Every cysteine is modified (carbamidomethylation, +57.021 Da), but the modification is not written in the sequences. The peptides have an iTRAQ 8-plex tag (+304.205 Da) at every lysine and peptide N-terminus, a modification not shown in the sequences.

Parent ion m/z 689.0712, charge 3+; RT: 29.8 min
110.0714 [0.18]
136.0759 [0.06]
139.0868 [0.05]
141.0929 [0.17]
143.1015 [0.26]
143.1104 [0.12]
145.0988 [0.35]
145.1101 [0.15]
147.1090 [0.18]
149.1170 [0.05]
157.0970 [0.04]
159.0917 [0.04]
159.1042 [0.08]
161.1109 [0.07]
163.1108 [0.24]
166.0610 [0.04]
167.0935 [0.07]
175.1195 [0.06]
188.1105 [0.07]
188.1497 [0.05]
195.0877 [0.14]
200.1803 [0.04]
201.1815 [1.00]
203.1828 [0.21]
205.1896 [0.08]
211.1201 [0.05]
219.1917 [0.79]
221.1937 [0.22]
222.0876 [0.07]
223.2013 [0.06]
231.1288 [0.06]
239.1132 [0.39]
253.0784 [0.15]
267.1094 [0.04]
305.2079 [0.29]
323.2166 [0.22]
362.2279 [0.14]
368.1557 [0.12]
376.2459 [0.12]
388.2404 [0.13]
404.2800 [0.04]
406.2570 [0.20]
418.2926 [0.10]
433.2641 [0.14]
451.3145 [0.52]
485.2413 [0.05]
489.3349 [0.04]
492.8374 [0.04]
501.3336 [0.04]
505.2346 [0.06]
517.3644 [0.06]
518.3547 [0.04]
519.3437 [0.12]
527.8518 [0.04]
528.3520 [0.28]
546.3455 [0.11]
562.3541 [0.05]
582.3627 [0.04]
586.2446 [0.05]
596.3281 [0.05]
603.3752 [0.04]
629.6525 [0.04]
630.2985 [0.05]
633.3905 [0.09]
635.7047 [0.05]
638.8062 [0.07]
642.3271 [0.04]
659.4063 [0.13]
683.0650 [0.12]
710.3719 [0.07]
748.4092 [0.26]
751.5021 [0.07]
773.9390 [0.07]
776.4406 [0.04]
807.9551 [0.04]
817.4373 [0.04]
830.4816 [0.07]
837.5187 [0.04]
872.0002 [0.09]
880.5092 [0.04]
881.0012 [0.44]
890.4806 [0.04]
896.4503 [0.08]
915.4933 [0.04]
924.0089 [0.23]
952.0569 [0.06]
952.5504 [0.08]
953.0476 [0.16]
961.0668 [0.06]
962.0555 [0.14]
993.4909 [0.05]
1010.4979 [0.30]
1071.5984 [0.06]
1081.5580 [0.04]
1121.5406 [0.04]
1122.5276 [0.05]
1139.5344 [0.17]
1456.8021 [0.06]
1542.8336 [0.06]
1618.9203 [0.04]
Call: TLNDFDATKK [99%]
Mods: only the fixed ones
Molecular formula: C71[13C]21H153N22[15N]3O27
Precursor error: -3.2 ppm
Explained intensity: 19%
Backbone bonds with an ion: 7 of 9
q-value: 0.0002
Protein: Putative myosin heavy chain, muscle-like (C7M84_008710, A0A3R7P1J2)
Residues: 32-41
Species: Penaeus vannamei
Order not fixed by the main ion series: F5-D6, T8-K9
Fragment ions: 451.31 (y1), 1010.50 (b6), 528.35 (y4^2+), 748.41 (b4), 406.26 (b1), 659.41 (y6^2+), 683.07 (precursor-18^3+), 519.34 (b2), 633.39 (b3), 830.48 (y9^2+), 773.94 (y8^2+), 993.49 (b6-17), 1081.56 (b7), 492.84 (y3^2+), 807.96 (b9^2+), 501.33 (b2-18)

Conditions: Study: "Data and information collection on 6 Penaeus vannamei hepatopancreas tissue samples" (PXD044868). Source species: Penaeus vannamei. Experimental condition: material: hepatopancreas; treatment: white spot syndrome virus infection; time: 12 h post infection. Digestion enzyme: trypsin. Instrument used: Q Exactive HF.